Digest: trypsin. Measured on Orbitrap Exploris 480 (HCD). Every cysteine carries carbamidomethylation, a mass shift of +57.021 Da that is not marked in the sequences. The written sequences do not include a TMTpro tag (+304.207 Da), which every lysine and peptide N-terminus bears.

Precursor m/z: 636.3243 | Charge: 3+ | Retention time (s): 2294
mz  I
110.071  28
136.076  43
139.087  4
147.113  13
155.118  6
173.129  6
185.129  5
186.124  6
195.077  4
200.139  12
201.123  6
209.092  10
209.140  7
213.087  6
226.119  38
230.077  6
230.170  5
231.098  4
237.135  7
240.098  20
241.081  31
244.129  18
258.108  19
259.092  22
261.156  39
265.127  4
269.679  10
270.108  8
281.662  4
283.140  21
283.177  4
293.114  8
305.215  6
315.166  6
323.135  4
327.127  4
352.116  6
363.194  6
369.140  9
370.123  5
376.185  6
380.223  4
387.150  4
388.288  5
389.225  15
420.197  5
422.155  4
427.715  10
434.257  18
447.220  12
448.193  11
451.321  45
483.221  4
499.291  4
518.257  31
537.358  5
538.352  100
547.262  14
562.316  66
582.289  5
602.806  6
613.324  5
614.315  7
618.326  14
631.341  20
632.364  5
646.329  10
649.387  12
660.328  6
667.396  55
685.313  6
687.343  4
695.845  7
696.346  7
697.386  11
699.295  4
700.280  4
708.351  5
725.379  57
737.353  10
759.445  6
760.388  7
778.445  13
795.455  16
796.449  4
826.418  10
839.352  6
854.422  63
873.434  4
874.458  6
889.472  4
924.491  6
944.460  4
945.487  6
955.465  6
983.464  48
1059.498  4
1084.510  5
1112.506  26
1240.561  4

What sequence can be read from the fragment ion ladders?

The neutral mass of the precursor (m/z 636.3243, 3+) is 1905.951 Da.

The y series goes from the C-terminus, and its starting value is water plus a proton (19.018):
y1 451.321: +432.303 = K(+304.21)
y2 538.352: +87.031 = S
y3 667.396: +129.044 = E
y4 795.455: +128.059 = Q
y5 924.491: +129.036 = E
The whole peptide (MH+) lies 982.47 above the last y ion, matching a gap, left open

b ions, from the N-terminus, starting at a proton (1.007):
b1 434.257: +433.250 = E with the terminal +304.21
b2 562.316: +128.059 = Q
b3 725.379: +163.063 = Y
b4 854.422: +129.043 = E
b5 983.464: +129.042 = E
b6 1112.506: +129.042 = E
b7 1240.561: +128.055 = Q
From the last b ion up to MH+ less water: 648.39 = a gap, left open

For the matched peptide, EQYEEEQESK, the calculated mass is 1905.945 Da.

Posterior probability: 99%
Explained peaks:
mz,ion
136.076,Imm-Y
231.098,int EE-28
240.098,int EQ-18
241.081,int EE-18
258.108,int EQ
259.092,int EE
269.679,y(2)^2+
293.114,int YE
305.215,cleaved tag
369.140,int EEQ-18
387.150,int EEQ
389.225,y(4)-18^2+
422.155,int YEE
434.257,b(1)
451.321,y(1)
538.352,y(2)
562.316,b(2)
649.387,y(3)-18
667.396,y(3)
697.386,a(3)
708.351,b(3)-17
725.379,b(3)
737.353,y(9)^2+
795.455,y(4)
796.449,y(4) isotope
826.418,a(4)
854.422,b(4)
924.491,y(5)
955.465,a(5)
983.464,b(5)
1084.510,a(6)
1112.506,b(6)
1240.561,b(7)